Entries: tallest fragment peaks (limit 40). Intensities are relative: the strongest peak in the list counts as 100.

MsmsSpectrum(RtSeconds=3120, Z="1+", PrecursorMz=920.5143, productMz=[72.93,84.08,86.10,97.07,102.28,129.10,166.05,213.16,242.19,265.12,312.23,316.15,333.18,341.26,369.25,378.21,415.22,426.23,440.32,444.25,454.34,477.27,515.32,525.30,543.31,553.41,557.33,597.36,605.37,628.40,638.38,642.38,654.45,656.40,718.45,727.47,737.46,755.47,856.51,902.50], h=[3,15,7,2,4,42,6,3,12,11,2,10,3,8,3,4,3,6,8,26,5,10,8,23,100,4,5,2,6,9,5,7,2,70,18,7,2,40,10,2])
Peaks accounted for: y1 +M(ox) = 166.05 | y2 +V = 265.12 | y3 +I = 378.21 | y4 +V = 477.27 | y5 +K = 605.37 | y6 +L = 718.45 | b3 +SDL = 316.15 | b4 +K = 444.25 | b5 +V = 543.31 | b6 +I = 656.40 | b7 +V = 755.47 | y6-CH4SO = 654.45 | b4-H2O = 426.23 | b5-H2O = 525.30 | b6-H2O = 638.38 | b7-H2O = 737.46 | a5 = 515.32 | a6 = 628.40 | a7 = 727.47 | parent-CH4SO = 856.51 | parent-H2O = 902.50 | internal VI = 213.16 | internal LK = 242.19 | internal VIV = 312.23 | internal LKV = 341.26 | internal KVIV = 440.32 | internal LKVI = 454.34 | immonium K-NH3 = 84.08 | immonium L/I = 86.10
Call: SDLKVIVM(ox)
Certainty: high, 99%
Competing matches: none in contention
Theoretical neutral mass: 919.5049 Da
Bonds covered: 6 of 7
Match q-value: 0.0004
Protein match: ATP-dependent RNA helicase DHX15 (DHX15, O43143)
Protein positions: 284-291
Measured neutral mass: 919.507 Da

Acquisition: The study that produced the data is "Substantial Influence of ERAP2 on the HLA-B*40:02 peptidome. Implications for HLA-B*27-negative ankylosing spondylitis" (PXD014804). The sample was sourced from Homo sapiens. Recorded for this sample: strain: HMy2.C1R transfected with HLA-B*40:02; material: B lymphoblastoid cells; extract: HLA class I-bound peptides (W6/32 immunoaffinity, acid elution). These are peptides measured without any protease digest. Tandem mass spectra were obtained on Q Exactive by means of HCD fragmentation.